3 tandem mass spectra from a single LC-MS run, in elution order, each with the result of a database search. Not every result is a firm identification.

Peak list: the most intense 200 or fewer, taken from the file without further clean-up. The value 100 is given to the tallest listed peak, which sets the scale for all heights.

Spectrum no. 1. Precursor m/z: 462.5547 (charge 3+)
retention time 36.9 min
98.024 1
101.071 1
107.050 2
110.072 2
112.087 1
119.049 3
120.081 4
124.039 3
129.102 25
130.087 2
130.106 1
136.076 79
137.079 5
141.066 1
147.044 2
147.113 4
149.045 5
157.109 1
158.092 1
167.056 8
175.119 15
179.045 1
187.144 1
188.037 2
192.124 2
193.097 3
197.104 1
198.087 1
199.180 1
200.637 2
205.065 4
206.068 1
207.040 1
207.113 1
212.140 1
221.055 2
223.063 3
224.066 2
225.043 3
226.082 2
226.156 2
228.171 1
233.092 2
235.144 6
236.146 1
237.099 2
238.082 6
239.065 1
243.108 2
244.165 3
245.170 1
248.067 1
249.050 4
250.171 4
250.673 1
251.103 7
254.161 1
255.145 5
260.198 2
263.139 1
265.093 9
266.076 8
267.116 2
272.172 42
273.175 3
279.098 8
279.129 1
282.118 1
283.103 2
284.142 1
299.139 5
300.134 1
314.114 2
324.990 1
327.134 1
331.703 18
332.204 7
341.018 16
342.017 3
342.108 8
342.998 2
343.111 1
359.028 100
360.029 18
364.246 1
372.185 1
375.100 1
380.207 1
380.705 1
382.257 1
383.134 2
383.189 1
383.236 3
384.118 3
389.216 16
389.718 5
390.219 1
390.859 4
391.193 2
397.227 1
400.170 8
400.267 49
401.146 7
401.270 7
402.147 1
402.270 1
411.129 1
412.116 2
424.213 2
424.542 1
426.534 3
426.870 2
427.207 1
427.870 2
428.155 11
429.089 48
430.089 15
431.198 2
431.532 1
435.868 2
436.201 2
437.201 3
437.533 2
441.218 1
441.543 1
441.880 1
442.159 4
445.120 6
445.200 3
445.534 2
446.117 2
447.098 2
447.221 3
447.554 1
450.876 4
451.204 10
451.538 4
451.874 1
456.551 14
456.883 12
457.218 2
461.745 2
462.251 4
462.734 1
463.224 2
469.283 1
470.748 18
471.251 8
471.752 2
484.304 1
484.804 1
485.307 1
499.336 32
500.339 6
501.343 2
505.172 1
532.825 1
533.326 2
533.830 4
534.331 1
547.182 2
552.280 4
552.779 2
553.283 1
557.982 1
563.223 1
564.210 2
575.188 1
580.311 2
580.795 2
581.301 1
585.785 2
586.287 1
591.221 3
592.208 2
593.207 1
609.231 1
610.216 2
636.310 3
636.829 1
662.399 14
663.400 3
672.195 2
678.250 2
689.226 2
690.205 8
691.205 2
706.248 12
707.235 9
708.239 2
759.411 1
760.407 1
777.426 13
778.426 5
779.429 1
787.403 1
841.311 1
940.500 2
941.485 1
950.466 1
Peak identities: 175.12 [y1]; 272.17 [y2]; 400.27 [y3]; 200.64 [y3(2+)]; 499.34 [y4]; 250.17 [y4(2+)]; 662.40 [y5]; 331.70 [y5(2+)]; 777.43 [y6]; 389.22 [y6(2+)]; 470.75 [y7(2+)]; 552.28 [y8(2+)]; 580.80 [y9(2+)]; 636.31 [y10(2+)]; 424.54 [y10(3+)]; 226.08 [b2]; 283.10 [b3]; 609.23 [b5]; 157.11 [y1-18]; 158.09 [y1-17]; 254.16 [y2-18]; 255.15 [y2-17]; 382.26 [y3-18]; 383.24 [y3-17]; 192.12 [y3-17(2+)]; 759.41 [y6-18]; 380.71 [y6-17(2+)]; 265.09 [b3-18]; 266.08 [b3-17]; 428.16 [b4-18]; 591.22 [b5-18]; 592.21 [b5-17]; 706.25 [b6-18]; 707.24 [b6-17]; 198.09 [a2]; 456.55 [parent-18(3+)]; 226.16 [int. KP]; 228.17 [int. VK]; 235.14 [int. YV-28]; 251.10 [int. YD-28]; 263.14 [int. YV]; 279.10 [int. YD]; 299.14 [int. YY-28]; 327.13 [int. YY]; 442.16 [int. YYD]; 112.09 [Imm-R-17]; 136.08 [Imm-Y]; 137.08 [Imm-Y+i]; 236.15 [int. YV-28+i]; 250.67 [y4(2+)+i]; 273.18 [y2+i]; 332.20 [y5(2+)+i]; 389.72 [y6(2+)+i]; 390.22 [y6(2+)+2i]; 401.27 [y3+i]; 402.27 [y3+2i]; 456.88 [parent-18(3+)+i]; 457.22 [parent-18(3+)+2i]; 471.25 [y7(2+)+i]; 471.75 [y7(2+)+2i]; 500.34 [y4+i]; 501.34 [y4+2i]; 552.78 [y8(2+)+i]; 553.28 [y8(2+)+2i]; 581.30 [y9(2+)+i]; 593.21 [b5-17+i]; 663.40 [y5+i]; 708.24 [b6-17+i]; 778.43 [y6+i]; 779.43 [y6+2i]
Best candidate: NQ(-nh3)GYYDYVKPR, 0.50; or N(-nh3)QGYYDYVKPR, 0.20
The site of the modification is ambiguous.

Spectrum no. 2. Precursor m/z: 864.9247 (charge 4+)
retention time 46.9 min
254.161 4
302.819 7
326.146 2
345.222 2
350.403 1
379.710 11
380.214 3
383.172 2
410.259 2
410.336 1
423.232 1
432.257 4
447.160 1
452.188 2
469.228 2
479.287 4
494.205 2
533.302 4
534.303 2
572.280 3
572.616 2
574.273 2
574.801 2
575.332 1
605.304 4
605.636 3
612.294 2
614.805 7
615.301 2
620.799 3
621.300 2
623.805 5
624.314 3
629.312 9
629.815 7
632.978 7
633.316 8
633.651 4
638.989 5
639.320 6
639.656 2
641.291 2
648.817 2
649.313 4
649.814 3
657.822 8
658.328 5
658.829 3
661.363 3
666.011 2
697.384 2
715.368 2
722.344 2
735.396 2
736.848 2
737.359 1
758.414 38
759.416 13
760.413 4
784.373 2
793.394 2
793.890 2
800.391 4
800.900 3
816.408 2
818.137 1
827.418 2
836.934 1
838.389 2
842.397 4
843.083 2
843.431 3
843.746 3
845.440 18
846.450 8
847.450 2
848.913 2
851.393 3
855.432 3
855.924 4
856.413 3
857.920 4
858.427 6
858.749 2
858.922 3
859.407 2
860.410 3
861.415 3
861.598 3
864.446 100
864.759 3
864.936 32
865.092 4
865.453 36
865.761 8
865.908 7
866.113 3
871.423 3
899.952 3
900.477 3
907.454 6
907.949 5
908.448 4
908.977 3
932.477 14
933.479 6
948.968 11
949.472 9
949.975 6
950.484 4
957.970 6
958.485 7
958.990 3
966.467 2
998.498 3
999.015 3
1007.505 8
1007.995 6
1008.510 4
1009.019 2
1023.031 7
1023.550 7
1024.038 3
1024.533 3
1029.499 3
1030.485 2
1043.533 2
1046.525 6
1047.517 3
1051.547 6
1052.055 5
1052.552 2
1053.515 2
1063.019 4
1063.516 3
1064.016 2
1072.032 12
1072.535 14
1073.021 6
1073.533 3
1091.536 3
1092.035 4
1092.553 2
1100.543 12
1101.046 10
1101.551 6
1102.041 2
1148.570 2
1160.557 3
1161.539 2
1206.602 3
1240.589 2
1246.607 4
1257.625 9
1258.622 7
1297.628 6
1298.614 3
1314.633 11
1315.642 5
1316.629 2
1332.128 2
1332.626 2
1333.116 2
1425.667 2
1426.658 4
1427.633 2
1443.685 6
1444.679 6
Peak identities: 345.22 [y3]; 432.26 [y4]; 533.30 [y5]; 661.36 [y6]; 758.41 [y7]; 379.71 [y7(2+)]; 845.44 [y8]; 423.23 [y8(2+)]; 932.48 [y9]; 1046.53 [y10]; 1160.56 [y11]; 1257.63 [y12]; 629.31 [y12(2+)]; 1314.63 [y13]; 657.82 [y13(2+)]; 1443.69 [y14]; 722.34 [y14(2+)]; 254.16 [b2]; 410.26 [b3]; 574.27 [b10(2+)]; 1246.61 [b11]; 623.81 [b11(2+)]; 736.85 [b13(2+)]; 793.39 [b14(2+)]; 857.92 [b15(2+)]; 572.28 [b15(3+)]; 907.45 [b16(2+)]; 605.30 [b16(3+)]; 957.97 [b17(2+)]; 638.99 [b17(3+)]; 1007.51 [b18(2+)]; 1072.03 [b19(2+)]; 1100.54 [b20(2+)]; 842.40 [b23(3+)]; 871.42 [b24(3+)]; 1029.50 [y10-17]; 1240.59 [y12-17]; 620.80 [y12-17(2+)]; 1297.63 [y13-17]; 648.82 [y13-18(2+)]; 649.31 [y13-17(2+)]; 1425.67 [y14-18]; 1426.66 [y14-17]; 479.29 [b4-98]; 614.81 [b11-18(2+)]; 848.91 [b15-18(2+)]; 908.98 [b17-98(2+)]; 948.97 [b17-18(2+)]; 998.50 [b18-18(2+)]; 1023.03 [b19-98(2+)]; 1063.02 [b19-18(2+)]; 1051.55 [b20-98(2+)]; 1091.54 [b20-18(2+)]; 1092.04 [b20-17(2+)]; 860.41 [parent-18(4+)]; 326.15 [int. PNN]; 469.23 [int. PEIE]; 380.21 [y7(2+)+i]; 534.30 [y5+i]; 572.62 [b15(3+)+i]; 605.64 [b16(3+)+i]; 621.30 [y12-17(2+)+i]; 629.82 [y12(2+)+i]; 639.32 [b17(3+)+i]; 639.66 [b17(3+)+2i]; 649.81 [y13-17(2+)+i]; 658.33 [y13(2+)+i]; 658.83 [y13(2+)+2i]; 759.42 [y7+i]; 760.41 [y7+2i]; 793.89 [b14(2+)+i]; 846.45 [y8+i]; 847.45 [y8+2i]; 858.43 [b15(2+)+i]; 858.92 [b15(2+)+2i]; 907.95 [b16(2+)+i]; 908.45 [b16(2+)+2i]; 933.48 [y9+i]; 949.47 [b17-18(2+)+i]; 949.98 [b17-18(2+)+2i]; 950.48 [b17-18(2+)+3i]; 1052.06 [b20-98(2+)+i]; 1052.55 [b20-98(2+)+2i]; 1063.52 [b19-18(2+)+i]; 1064.02 [b19-18(2+)+2i]; 1072.54 [b19(2+)+i]; 1101.05 [b20(2+)+i]; 1101.55 [b20(2+)+2i]; 1258.62 [y12+i]; 1315.64 [y13+i]; 1444.68 [y14+i]
Best candidate: RPRS(ph)PGSNSKVPEIEVTVEGPNNSSPQTSAVR, 0.60; or RPRSPGSNS(ph)KVPEIEVTVEGPNNSSPQTSAVR, 0.10; or RPRSPGS(ph)NSKVPEIEVTVEGPNNSSPQTSAVR, 0.05
The site of the modification is ambiguous.

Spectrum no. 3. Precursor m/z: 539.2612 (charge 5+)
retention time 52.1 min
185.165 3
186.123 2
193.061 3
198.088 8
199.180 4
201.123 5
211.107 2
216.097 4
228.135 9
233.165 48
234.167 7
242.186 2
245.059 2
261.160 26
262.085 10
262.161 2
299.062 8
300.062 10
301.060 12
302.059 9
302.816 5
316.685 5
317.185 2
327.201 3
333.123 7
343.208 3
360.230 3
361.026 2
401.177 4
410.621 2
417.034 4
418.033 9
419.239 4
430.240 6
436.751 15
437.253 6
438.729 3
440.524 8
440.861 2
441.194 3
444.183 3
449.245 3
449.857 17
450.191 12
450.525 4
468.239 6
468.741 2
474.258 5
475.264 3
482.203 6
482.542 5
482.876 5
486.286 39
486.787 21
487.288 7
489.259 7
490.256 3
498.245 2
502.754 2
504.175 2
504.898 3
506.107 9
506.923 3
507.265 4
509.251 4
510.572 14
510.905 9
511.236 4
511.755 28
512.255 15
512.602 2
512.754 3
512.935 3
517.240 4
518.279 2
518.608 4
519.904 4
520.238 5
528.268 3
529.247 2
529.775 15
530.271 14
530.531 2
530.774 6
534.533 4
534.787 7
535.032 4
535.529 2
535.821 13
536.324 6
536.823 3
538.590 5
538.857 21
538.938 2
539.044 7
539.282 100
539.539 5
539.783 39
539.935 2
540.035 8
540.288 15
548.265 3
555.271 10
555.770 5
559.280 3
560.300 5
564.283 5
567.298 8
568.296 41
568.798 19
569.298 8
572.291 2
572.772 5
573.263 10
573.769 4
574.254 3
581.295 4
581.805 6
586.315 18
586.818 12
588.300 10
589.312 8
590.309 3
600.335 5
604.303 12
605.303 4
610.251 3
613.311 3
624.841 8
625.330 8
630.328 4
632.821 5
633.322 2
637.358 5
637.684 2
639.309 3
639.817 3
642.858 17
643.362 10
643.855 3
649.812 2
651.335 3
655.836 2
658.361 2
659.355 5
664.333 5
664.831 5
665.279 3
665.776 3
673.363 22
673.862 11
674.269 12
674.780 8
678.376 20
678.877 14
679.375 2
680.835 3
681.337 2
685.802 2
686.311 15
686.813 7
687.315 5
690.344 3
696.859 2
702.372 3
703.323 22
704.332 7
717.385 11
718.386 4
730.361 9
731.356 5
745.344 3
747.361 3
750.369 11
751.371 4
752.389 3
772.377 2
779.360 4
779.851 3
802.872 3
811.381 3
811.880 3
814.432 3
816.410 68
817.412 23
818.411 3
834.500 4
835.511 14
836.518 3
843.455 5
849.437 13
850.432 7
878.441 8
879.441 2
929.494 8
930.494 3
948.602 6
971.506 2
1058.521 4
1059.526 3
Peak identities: 419.24 [y3]; 316.69 [y5(2+)]; 468.24 [y8(2+)]; 511.76 [y9(2+)]; 568.30 [y10(2+)]; 624.84 [y11(2+)]; 673.36 [y12(2+)]; 449.25 [y12(3+)]; 843.46 [y15(2+)]; 401.18 [b3]; 504.18 [b8(2+)]; 610.25 [b10(2+)]; 449.86 [b11(3+)]; 482.20 [b12(3+)]; 779.36 [b13(2+)]; 519.90 [b13(3+)]; 502.75 [y9-18(2+)]; 665.28 [b11-18(2+)]; 665.78 [b11-17(2+)]; 317.19 [y5(2+)+i]; 450.19 [b11(3+)+i]; 450.53 [b11(3+)+2i]; 468.74 [y8(2+)+i]; 482.54 [b12(3+)+i]; 482.88 [b12(3+)+2i]; 512.26 [y9(2+)+i]; 512.75 [y9(2+)+2i]; 520.24 [b13(3+)+i]; 568.80 [y10(2+)+i]; 569.30 [y10(2+)+2i]; 673.86 [y12(2+)+i]
Best candidate: REDQSSHEVLQPLLSSSEGRPFR with a calcium ion in place of two protons (+37.947 Da) (unlocalised), 0.40

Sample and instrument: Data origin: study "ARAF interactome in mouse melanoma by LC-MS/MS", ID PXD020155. Source species: Mus musculus. NP40 lysis; anti-ARAF immunoprecipitation with protein-A magnetic beads; on-bead trypsin/LysC digestion; C18 StageTip desalting; nanoLC on a 50 cm C18 column; Q Exactive HF-X, data-dependent top-20 HCD, label-free. Enzymatic digestion was performed using trypsin. Acquired on Q Exactive HF-X with HCD.